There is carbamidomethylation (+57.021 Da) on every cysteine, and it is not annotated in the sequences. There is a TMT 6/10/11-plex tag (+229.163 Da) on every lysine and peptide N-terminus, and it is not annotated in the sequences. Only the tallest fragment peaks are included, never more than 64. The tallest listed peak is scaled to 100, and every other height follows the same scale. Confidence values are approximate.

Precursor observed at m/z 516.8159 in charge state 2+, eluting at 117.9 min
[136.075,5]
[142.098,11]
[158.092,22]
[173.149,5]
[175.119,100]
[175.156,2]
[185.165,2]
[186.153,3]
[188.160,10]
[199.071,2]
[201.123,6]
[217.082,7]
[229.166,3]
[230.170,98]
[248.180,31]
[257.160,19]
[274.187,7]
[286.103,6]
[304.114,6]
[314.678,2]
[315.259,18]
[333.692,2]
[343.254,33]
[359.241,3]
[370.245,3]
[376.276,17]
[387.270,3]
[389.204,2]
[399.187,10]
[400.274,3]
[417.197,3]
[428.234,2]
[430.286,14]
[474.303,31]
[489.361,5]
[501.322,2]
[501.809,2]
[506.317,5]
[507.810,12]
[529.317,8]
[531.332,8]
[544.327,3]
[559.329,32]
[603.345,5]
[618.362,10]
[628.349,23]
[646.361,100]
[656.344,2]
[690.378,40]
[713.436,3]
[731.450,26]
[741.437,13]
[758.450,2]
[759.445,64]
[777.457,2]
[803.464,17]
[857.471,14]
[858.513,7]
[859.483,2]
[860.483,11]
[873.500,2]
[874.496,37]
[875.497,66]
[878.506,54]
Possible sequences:
  ISESLVR (near certain, 99%)
Matched intensity: 67%
Cleavages seen: 6 of 6
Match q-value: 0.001
Organism: Homo sapiens
Fragment annotation: {"y1-NH3": 158.09, "y1": 175.12, "internal SE-H2O": 199.07, "internal SL": 201.12, "internal SE": 217.08, "cleaved tag": 230.17, "y2-NH3": 257.16, "y2": 274.19, "internal SES-H2O": 286.10, "internal SES": 304.11, "a1": 315.26, "b1": 343.25, "y3-NH3": 370.25, "y3": 387.27, "internal SESL": 417.20, "b2": 430.29, "y4": 474.30, "precursor-H2O^2+": 507.81, "a3": 531.33, "b3": 559.33, "y5": 603.35, "a4": 618.36, "b4-H2O": 628.35, "b4": 646.36, "y6": 690.38, "a5": 731.45, "b5-H2O": 741.44, "b5": 759.45, "b6": 858.51}

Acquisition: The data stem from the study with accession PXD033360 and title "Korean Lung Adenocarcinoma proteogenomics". Sample organism: Homo sapiens. Experimental condition: material: lung tissue; clinical group: never-smoker lung adenocarcinoma without EGFR or ALK alteration; extract: tryptic peptides, high-pH reversed-phase fraction, global proteome; fraction: 19. The digest was prepared with trypsin. Instrument and fragmentation method: Q Exactive, HCD.